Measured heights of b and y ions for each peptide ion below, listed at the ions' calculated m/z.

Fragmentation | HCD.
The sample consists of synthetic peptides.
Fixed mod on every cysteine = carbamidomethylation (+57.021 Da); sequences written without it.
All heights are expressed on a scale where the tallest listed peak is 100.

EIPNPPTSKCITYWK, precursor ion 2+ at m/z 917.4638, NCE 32
147.113 7 y1
243.134 4 b2
333.192 11 y2
496.255 2 y3
597.303 3 y4
642.326 12 y10^2+
690.853 100 y11^2+
747.874 5 y12^2+
796.401 26 y13^2+
870.418 4 y6
1085.545 2 y8
1186.593 4 y9
1283.645 12 y10
1380.698 26 y11
1494.741 4 y12
1591.794 3 y13

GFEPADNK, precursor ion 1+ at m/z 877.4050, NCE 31
147.113 4 y1
205.097 8 b2
261.156 26 y2
334.140 5 b3
376.183 12 y3
447.220 4 y4
544.273 100 y5
617.257 3 b6
673.315 4 y6

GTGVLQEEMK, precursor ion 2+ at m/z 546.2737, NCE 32
147.113 10 y1
159.076 16 b2
216.098 4 b3
278.153 14 y2
315.166 8 b4
389.194 16 y6^2+
407.196 7 y3
428.250 2 b5
536.238 23 y4
664.297 37 y5
777.381 100 y6
876.450 12 y7
933.471 47 y8

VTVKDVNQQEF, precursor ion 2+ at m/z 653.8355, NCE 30
166.086 92 y1
201.123 100 b2
295.129 25 y2
378.716 18 b7^2+
423.187 15 y3
428.287 9 b4
442.745 72 b8^2+
506.775 26 b9^2+
543.314 35 b5
551.246 6 y4
571.296 26 b10^2+
642.382 57 b6
756.425 60 b7
884.484 58 b8
1007.479 15 y8
1012.542 26 b9
1106.548 20 y9
1141.585 5 b10
1207.595 8 y10

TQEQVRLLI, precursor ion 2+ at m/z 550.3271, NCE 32
132.102 7 y1
230.114 46 b2
245.186 6 y2
359.156 8 b3
371.696 16 b6^2+
428.238 7 b7^2+
487.215 2 b4
514.371 17 y4
613.440 19 y5
741.498 31 y6
742.384 8 b6
855.468 11 b7
870.541 100 y7
968.552 4 b8
998.599 3 y8

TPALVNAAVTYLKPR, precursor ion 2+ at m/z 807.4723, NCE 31
175.119 5 y1
199.108 20 b2
270.145 55 b3
272.172 18 y2
383.229 39 b4
400.267 8 y3
474.287 1 y8^2+
482.297 17 b5
513.351 5 y4
566.827 3 y10^2+
596.340 4 b6
616.362 5 y11^2+
667.377 7 b7
672.904 7 y12^2+
676.414 7 y5
708.422 3 y13^2+
720.417 3 b14^2+
738.414 3 b8
756.948 15 y14^2+
777.462 25 y6
837.483 1 b9
876.530 24 y7
947.567 41 y8
1018.604 32 y9
1132.647 100 y10
1214.678 5 b12
1231.716 61 y11
1344.800 16 y12
1415.837 12 y13

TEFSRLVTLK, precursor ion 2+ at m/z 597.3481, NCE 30
147.113 77 y1
231.098 65 b2
260.197 57 y2
361.245 43 y3
467.753 17 b8^2+
482.303 55 y8^2+
546.824 21 y9^2+
833.452 63 b7
934.499 69 b8
963.599 56 y8
1047.583 100 b9

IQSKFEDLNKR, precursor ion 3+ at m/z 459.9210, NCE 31
175.119 28 y1
242.150 20 b2
265.674 16 y4^2+
303.214 9 y2
323.188 9 y5^2+
329.182 4 b3
387.709 2 y6^2+
417.257 16 y3
461.243 21 y7^2+
525.291 15 y8^2+
568.807 100 y9^2+
632.836 46 y10^2+
645.368 27 y5
774.410 26 y6
848.415 5 b7
921.479 52 y7
1049.574 6 y8

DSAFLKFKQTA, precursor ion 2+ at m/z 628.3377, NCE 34
191.103 71 y2
203.066 66 b2
274.103 100 b3
319.161 22 y3
361.713 7 y6^2+
418.255 7 y7^2+
421.172 78 b4
447.256 41 y4
491.790 29 y8^2+
527.308 20 y9^2+
533.290 24 b9^2+
534.256 24 b5
570.824 12 y10^2+
583.814 12 b10^2+
594.325 39 y5
662.351 5 b6
722.420 71 y6
809.419 27 b7
835.504 46 y7
937.514 17 b8
982.572 20 y8
1053.609 7 y9
1065.573 7 b9

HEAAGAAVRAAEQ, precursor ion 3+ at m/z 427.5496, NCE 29
147.076 62 y1
233.606 1 b5^2+
267.109 67 b2
269.124 3 b6^2+
276.119 3 y2
338.146 17 b3
409.183 14 b4
432.228 18 b9^2+
466.204 43 b5
467.746 21 b10^2+
503.265 53 b11^2+
537.242 44 b6
567.786 100 b12^2+
574.294 17 y5
608.279 21 b7
673.363 17 y6
707.347 1 b8
744.400 10 y7